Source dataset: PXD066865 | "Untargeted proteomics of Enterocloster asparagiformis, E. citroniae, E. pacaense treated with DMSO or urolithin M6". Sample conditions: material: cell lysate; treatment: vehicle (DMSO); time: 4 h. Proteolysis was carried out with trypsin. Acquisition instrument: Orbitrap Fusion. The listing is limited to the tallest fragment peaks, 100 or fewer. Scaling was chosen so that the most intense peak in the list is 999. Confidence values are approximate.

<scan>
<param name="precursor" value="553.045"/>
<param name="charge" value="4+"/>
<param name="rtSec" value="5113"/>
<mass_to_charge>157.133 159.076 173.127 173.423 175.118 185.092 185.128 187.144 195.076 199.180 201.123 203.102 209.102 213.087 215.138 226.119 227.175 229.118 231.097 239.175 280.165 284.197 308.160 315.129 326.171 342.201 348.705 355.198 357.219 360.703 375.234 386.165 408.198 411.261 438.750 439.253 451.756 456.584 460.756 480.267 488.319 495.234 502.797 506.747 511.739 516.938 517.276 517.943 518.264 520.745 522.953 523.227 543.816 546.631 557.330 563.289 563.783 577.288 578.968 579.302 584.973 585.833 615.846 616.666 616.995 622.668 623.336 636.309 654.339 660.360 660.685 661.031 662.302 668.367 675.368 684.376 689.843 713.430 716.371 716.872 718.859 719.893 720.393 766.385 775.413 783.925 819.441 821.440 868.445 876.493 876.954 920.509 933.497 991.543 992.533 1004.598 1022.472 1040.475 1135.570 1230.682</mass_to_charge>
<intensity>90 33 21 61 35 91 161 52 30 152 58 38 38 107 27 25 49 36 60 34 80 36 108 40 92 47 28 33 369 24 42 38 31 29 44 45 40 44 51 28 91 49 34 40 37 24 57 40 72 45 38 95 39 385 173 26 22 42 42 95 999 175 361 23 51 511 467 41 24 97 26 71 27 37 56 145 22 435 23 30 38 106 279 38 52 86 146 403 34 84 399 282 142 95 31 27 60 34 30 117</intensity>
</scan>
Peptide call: ETLLDAQAHPEKYPQLTVR
Estimated confidence: 99%
Intensity explained: 61%
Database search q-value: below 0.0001
Observed mass: 2208.151 Da
Residues the ladder does not order: E1-T2, P10-E11, P14-Q15, T17-V18
Assignments: y1 175.118, y3 375.234, y4 488.319, y6 713.430, y6^2 357.219, y7 876.493, y7^2 438.750, y8 1004.598, y8^2 502.797, y10 1230.682, y10^2 615.846, y11^2 684.376, y11^3 456.584, y12^2 719.893, y12^3 480.267, y13^2 783.925, y13^3 522.953, y14^2 819.441, y14^3 546.631, y15^2 876.954, y15^3 584.973, y16^2 933.497, y16^3 622.668, y17^3 660.360, b2 231.097, y6-NH3^2 348.705, y11-H2O^2 675.368, y13-NH3^2 775.413, y15-NH3^2 868.445, b2-H2O 213.087, b3-H2O 326.171, b4-H2O 439.253, a2 203.102, internal-TV-CO 173.127, internal-TL-CO 187.144, internal-LL-CO 199.180, internal-TV 201.123, internal-AH 209.102, internal-TL 215.138, internal-PQ 226.119, internal-LL 227.175, internal-LD 229.118, internal-DAQ 315.129, internal-LLD 342.201, internal-PEK 355.198, internal-DAQA 386.165, internal-AQAH 408.198, internal-KYPQ 517.276, internal-PEKY 518.264
Another precursor seems to contribute: LAVTYPEIAK (2+), giving b2 185.128, b3 284.197, y5 557.330, y6 720.393, y7 821.440, y8 920.509, y9 991.543